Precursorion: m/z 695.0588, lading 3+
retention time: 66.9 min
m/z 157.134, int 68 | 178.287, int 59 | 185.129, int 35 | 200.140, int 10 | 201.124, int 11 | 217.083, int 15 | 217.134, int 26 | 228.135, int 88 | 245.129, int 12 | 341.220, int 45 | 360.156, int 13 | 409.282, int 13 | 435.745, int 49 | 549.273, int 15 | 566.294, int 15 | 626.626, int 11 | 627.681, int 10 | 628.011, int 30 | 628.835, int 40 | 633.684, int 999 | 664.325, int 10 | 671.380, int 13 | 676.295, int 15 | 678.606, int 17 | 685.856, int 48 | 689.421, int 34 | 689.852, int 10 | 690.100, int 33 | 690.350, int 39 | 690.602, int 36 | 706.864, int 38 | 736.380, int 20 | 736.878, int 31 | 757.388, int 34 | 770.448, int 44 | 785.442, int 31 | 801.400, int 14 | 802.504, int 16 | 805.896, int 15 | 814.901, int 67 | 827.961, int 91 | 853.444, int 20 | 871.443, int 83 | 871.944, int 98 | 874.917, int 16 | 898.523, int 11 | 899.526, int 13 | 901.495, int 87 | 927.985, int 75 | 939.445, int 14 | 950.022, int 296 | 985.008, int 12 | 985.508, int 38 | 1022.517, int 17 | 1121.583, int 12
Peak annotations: 689.421 is y6+ | 802.504 is y7+ | 770.448 is y13++ | 827.961 is y14++ | 901.495 is y15++ | 950.022 is y16++ | 633.684 is y16+++ | 671.380 is y17+++ | 185.129 is b2+ | 157.134 is a2+ | 360.156 is internal PFD
First choice: ALPFDLREPNQLTIQSIK
Confidence in the match: 0.90
Mods: none; Molecular formula: C94H155N25O28; Calculated monoisotopic mass: 2082.1473 Da; Precursor mass error: +3.5 ppm; Intensity explained: 56%; Backbone bonds with an ion: 7 of 17; Organism: Escherichia coli; Observed mass: 2082.155 Da; Order not fixed by the main ion series: L6-Q11, T13-K18

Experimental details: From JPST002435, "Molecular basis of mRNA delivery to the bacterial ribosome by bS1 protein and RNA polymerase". Sample species: Escherichia coli. Conditions of this sample: fraction: peptide SEC fraction 8. The peptides come from proteins digested with trypsin. Acquisition details: instrument Orbitrap Fusion Lumos, fragmentation HCD.